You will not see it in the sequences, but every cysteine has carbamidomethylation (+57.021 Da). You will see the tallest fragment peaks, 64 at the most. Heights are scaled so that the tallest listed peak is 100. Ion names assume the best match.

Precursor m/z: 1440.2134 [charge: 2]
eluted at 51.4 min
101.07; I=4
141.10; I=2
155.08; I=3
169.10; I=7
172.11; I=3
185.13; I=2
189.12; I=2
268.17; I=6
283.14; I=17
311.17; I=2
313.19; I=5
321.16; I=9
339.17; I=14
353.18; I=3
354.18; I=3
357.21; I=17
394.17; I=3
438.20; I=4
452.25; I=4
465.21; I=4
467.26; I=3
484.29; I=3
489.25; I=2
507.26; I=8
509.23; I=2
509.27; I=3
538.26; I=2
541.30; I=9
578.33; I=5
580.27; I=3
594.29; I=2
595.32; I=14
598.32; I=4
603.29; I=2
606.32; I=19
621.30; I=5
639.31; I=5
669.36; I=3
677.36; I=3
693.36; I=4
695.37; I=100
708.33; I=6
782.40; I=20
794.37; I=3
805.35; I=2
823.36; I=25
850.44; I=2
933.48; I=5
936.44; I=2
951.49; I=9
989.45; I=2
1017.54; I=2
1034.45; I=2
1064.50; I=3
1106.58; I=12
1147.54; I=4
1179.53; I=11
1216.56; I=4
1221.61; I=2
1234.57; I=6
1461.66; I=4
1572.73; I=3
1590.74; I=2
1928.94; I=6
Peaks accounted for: 101.07 [immonium Q], 141.10 [internal-PA-CO], 155.08 [internal-PG], 169.10 [internal-PA], 185.13 [b2], 189.12 [y2], 268.17 [internal-PAV], 283.14 [internal-QPG], 313.19 [b3], 339.17 [internal-SPGP], 353.18 [internal-PSPA], 357.21 [y4], 438.20 [internal-PPQD], 452.25 [internal-PSPAV], 467.26 [b5], 507.26 [internal-PGPSPA], 509.23 [internal-PPQDA], 509.27 [internal-PNLSP], 538.26 [internal-PGQPGT], 541.30 [y6], 580.27 [internal-PPQDAA], 595.32 [b6], 598.32 [y7], 677.36 [y8-H2O], 695.37 [y8], 782.40 [y9], 850.44 [b9], 933.48 [b10-H2O], 951.49 [b10], 1106.58 [y12], 1221.61 [y13], 1928.94 [y20]
Assignment: ALQPGQPGTTPPQDAAQDPNLSPGPSPAVA (probable)
PTMs: none | Monoisotopic mass: 2878.4097 Da | Matched intensity: 66% | From protein: 11-beta-hydroxysteroid dehydrogenase type 2 (HSD11B2, P80365) | Protein's organism: Homo sapiens | Neutral mass: 2878.412 Da | Residues the ladder does not order: A1-L2, P4-G5, P7-T9, P11-Q17, P19-L21, P25-S26, P27-A28, V29-A30

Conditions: The sample comes from Homo sapiens. The sample: material: kidney tissue; method: LC-MS/MS, Q Exactive HF. Fragmented using HCD.